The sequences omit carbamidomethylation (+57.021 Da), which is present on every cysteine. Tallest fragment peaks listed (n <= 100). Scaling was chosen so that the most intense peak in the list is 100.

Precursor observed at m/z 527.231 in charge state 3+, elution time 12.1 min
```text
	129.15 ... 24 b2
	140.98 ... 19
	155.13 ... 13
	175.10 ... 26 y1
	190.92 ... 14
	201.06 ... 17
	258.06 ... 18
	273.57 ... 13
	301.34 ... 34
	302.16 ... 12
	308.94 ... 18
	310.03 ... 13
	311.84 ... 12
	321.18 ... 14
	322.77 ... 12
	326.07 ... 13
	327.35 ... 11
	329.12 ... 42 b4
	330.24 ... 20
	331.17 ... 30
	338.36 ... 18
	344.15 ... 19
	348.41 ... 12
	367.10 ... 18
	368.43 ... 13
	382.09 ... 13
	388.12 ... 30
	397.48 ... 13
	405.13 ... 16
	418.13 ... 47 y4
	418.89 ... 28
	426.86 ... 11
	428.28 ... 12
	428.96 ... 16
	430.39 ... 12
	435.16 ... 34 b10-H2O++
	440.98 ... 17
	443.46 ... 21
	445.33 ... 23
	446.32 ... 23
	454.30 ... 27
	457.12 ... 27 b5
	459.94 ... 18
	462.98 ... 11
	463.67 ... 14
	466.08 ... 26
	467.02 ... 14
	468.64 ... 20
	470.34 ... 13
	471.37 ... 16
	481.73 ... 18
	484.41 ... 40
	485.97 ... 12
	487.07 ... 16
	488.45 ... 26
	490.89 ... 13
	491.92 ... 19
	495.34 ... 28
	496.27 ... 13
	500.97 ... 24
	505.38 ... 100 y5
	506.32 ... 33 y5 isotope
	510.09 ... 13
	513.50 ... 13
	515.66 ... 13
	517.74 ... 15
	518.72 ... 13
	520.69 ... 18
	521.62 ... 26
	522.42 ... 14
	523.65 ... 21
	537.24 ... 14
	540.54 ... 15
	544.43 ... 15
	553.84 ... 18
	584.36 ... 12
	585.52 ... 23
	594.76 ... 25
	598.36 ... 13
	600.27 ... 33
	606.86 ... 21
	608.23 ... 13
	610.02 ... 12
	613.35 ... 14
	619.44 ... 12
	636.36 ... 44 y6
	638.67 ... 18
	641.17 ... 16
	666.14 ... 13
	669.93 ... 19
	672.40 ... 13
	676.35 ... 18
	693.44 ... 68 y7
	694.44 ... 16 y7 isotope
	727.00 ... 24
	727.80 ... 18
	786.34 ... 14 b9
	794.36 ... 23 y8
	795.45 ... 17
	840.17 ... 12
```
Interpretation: AGAEQSGGQTGMSGGER
Match probability: 99%
PTMs: none; Calculated mass: 1578.6692 Da; Matched intensity: 25%; Bond coverage: 9 of 16; Organism: Methylorubrum extorquens; Precursor neutral mass: 1578.671 Da; Order taken from the database: A1-G2, A3-E4, S6-Q9, G14-E16

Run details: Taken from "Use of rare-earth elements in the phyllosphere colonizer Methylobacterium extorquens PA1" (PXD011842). The sample derives from Methylorubrum extorquens PA1. Sample conditions: strain: PA1; material: bacterial cells; setting: in planta (Arabidopsis thaliana phyllosphere). Digestion: trypsin. The measurements used Orbitrap Fusion as the mass spectrometer and HCD for fragmentation. Expect fragment mass errors of up to 0.5 m/z.